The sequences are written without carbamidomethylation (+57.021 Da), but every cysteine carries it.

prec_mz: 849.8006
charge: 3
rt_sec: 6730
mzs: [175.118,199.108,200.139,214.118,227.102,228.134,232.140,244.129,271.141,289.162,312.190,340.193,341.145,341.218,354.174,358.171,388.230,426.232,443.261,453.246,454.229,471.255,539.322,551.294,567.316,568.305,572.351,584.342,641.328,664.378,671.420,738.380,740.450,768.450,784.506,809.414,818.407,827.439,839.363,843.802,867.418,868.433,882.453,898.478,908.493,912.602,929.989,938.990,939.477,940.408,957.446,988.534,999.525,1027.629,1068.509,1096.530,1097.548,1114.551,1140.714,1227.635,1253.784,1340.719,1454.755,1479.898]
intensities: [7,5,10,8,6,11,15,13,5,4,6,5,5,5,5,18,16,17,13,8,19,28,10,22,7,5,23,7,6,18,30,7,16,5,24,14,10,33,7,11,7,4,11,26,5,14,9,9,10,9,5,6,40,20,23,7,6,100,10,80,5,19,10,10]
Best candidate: EDRYFQTKPELLDKIVGLLGGR (99%)
Chemical formula: C115H187N31O34
Precursor error: -2.2 ppm
Explained intensity: 33%
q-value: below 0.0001
From protein: ATP-dependent zinc metalloprotease FtsH (ftsH, A0ABN3ZFS3)
Protein's organism: Bacillus atrophaeus
Stretches of unproven order: E1-D2, R3-Q6, P9-E10, G17-L19
Fragment matches: y1 at 175.118; int. LGG at 228.134; y2 at 232.140; y3 at 289.162; int. GLLG at 341.218; y6 at 572.351; y7 at 671.420; y14^2+ at 740.450; y20^3+ at 768.450; y8 at 784.506; b13-H2O^2+ at 809.414; b13^2+ at 818.407; b6 at 839.363; p-H2O^3+ at 843.802; b14^2+ at 882.453; y9 at 912.602; b15-H2O^2+ at 929.989; b15^2+ at 938.990; b7 at 940.408; b16^2+ at 988.534; y10 at 1027.629; b8 at 1068.509; y11 at 1140.714; y12 at 1253.784; y14 at 1479.898

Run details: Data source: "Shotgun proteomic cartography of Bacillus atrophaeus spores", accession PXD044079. Sample origin: Bacillus atrophaeus ATCC 9372. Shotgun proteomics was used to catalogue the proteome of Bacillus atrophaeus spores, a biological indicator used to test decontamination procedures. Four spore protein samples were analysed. Experimental condition: strain: ATCC 9372; material: spores; extract: SDS-PAGE single band, trypsin digest. Digestion of the proteins employed trypsin. These spectra were measured on Q Exactive HF.